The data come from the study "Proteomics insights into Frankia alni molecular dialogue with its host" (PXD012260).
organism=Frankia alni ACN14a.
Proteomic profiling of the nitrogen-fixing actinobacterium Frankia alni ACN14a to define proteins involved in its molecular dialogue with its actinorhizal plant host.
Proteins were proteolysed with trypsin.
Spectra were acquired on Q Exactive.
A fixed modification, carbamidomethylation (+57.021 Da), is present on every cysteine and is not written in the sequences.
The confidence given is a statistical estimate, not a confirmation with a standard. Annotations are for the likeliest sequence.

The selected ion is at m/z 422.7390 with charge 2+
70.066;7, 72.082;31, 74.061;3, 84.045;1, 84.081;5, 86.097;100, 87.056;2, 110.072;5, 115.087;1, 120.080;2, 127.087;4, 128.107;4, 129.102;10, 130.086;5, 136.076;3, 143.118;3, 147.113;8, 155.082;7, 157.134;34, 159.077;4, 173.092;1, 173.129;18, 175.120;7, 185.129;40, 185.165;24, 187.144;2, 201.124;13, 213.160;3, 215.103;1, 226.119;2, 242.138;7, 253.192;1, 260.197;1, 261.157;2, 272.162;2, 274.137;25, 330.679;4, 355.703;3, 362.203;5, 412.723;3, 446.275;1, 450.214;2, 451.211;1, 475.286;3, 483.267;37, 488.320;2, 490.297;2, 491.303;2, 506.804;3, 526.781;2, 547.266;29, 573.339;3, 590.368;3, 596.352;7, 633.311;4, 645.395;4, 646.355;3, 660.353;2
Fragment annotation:
175.12 → y1
450.21 → y3
547.27 → y4
274.14 → y4^2
660.35 → y5
330.68 → y5^2
185.13 → b2
483.27 → y4-CH4SO
242.14 → y4-CH4SO^2
596.35 → y5-CH4SO
157.13 → a2
226.12 → int. PQ
70.07 → immonium P
84.05 → immonium Q-NH3
86.10 → immonium L/I
Candidate: ALLPQM[+15.9949]R
Posterior probability: 98%
Mods: oxidation on M6; Chemical formula: C36H65N11O10S; Calculated mass: 843.4637 Da; Bonds covered: 4 of 6; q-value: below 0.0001